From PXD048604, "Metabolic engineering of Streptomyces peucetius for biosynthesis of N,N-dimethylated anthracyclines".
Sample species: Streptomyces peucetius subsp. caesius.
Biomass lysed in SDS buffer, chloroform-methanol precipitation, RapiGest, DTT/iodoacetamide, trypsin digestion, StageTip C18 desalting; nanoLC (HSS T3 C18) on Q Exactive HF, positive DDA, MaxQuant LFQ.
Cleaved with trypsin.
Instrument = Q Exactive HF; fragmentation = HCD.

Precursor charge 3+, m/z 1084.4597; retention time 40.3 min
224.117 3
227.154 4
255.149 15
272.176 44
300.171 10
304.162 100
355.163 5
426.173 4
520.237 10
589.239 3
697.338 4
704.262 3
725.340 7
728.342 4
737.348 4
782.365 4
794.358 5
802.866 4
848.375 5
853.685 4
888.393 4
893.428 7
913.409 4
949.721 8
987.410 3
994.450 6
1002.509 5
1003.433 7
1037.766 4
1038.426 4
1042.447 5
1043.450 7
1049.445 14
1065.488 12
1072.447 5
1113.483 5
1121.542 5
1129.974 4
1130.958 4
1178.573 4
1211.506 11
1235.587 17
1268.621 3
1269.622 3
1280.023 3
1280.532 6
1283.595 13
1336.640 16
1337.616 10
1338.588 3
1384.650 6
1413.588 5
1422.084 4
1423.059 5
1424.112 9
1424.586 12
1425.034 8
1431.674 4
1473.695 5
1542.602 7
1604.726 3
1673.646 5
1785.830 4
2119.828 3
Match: no peptide assigned
Neutral mass: 3250.357 Da